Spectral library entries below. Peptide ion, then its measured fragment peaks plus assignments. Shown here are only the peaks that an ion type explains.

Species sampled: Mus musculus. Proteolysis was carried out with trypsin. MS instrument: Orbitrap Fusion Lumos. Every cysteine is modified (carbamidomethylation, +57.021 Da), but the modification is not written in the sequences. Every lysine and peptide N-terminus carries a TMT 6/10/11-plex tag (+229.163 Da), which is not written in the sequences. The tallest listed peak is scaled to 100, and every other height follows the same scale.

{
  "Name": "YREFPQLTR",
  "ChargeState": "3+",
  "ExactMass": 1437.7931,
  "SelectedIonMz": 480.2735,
  "Mz": [120.081, 136.076, 158.093, 175.119, 226.119, 230.171, 259.141, 275.172, 276.168, 307.686, 339.203, 339.693, 365.240, 389.252, 393.235, 413.228, 461.754, 500.284, 517.311, 525.784, 532.310, 614.364, 661.353, 761.432, 808.421, 890.475],
  "relInt": [100, 19, 25, 84, 38, 36, 19, 30, 15, 14, 16, 28, 10, 29, 25, 35, 18, 26, 36, 56, 53, 96, 81, 21, 29, 17],
  "annotation": ["imm F", "imm Y", "y1-NH3+", "y1+", "internal-PQ", "intact tag", "y2-NH3+", "b2++", "y2+", "y5++", "internal-PQL", "b3++", "a1+", "y3+", "b1+", "b4++", "b5++", "y4-NH3+", "y4+", "b6++", "b2-NH3+", "y5+", "b3-NH3+", "y6+", "b4-NH3+", "y7+"]
}
Confidence: confident

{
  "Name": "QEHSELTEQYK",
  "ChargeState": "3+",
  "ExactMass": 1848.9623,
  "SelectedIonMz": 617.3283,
  "Mz": [136.076, 217.082, 230.170, 312.669, 330.234, 347.180, 356.185, 358.230, 376.276, 411.701, 420.707, 459.277, 477.249, 487.272, 518.768, 539.340, 596.336, 624.331, 650.372, 667.399, 683.369, 711.363, 778.431, 796.441, 812.412, 840.407, 897.489],
  "relInt": [19, 10, 64, 87, 9, 72, 83, 26, 100, 73, 94, 17, 18, 87, 34, 100, 16, 40, 36, 30, 9, 23, 12, 32, 9, 33, 30],
  "annotation": ["imm Y", "internal-SE", "intact tag", "b3++", "a1+", "b4-H2O++", "b4++", "b1+", "y1+", "b5-H2O++", "b5++", "a2+", "b6++", "b2+", "b7-H2O++", "y2+", "a3+", "b3+", "y3-NH3+", "y3+", "a4+", "b4+", "y4-H2O+", "y4+", "a5+", "b5+", "y5+"]
}
Confidence: confident

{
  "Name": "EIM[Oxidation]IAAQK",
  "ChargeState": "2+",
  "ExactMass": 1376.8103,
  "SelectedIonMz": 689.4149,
  "Mz": [230.171, 331.219, 359.214, 376.277, 444.303, 472.298, 487.309, 504.336, 555.335, 575.373, 619.334, 629.384, 646.410, 657.415, 668.420, 732.418, 739.457, 759.495, 803.456, 810.494, 842.532, 938.553, 955.616],
  "relInt": [61, 24, 58, 26, 36, 29, 3, 18, 31, 25, 9, 10, 30, 100, 20, 3, 23, 13, 4, 13, 22, 6, 12],
  "annotation": ["intact tag", "a1+", "b1+", "y1+", "a2+", "b2+", "y2-NH3+", "y2+", "b3-CH4SO+", "y3+", "b3+", "y4-NH3+", "y4+", "p-CH4SO++", "b4-CH4SO+", "b4+", "b5-CH4SO+", "y5+", "b5+", "b6-CH4SO+", "y6-CH4SO+", "b7-CH4SO+", "y7-CH4SO+"]
}
Confidence: confident

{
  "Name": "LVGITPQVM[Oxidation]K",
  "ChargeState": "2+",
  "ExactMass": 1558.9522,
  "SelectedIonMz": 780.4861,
  "Mz": [230.171, 315.260, 343.255, 376.276, 414.328, 442.324, 459.314, 499.345, 558.383, 584.434, 612.429, 713.477, 748.486, 783.493, 847.493, 884.540, 1054.645],
  "relInt": [100, 12, 20, 26, 4, 12, 11, 19, 6, 7, 15, 13, 12, 18, 4, 6, 7],
  "annotation": ["intact tag", "a1+", "b1+", "y1+", "a2+", "b2+", "y2-CH4SO+", "b3+", "y3-CH4SO+", "a4+", "b4+", "b5+", "p-CH4SO++", "y5-CH4SO+", "y5+", "y6-CH4SO+", "y8-CH4SO+"]
}
Confidence: fairly confident

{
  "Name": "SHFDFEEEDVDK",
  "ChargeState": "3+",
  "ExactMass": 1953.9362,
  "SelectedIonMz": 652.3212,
  "Mz": [120.081, 227.634, 230.170, 235.108, 241.082, 259.093, 263.103, 301.169, 317.203, 358.682, 376.276, 409.214, 426.267, 432.217, 454.262, 491.303, 496.738, 573.336, 590.372, 601.330, 705.399, 716.357, 834.442, 835.436, 863.426, 963.484, 964.479, 992.466],
  "relInt": [64, 14, 32, 8, 11, 4, 7, 6, 10, 100, 53, 4, 12, 8, 42, 48, 8, 4, 18, 9, 18, 40, 6, 8, 6, 5, 6, 6],
  "annotation": ["imm F", "b2++", "intact tag", "internal-FD-CO", "internal-EE-H2O", "internal-EE", "internal-FD", "b3++", "b1+", "b4++", "y1+", "y5-NH3++", "a2+", "b5++", "b2+", "y2+", "b6++", "a3+", "y3+", "b3+", "y4+", "b4+", "y5+", "a5+", "b5+", "y6+", "a6+", "b6+"]
}
Confidence: confident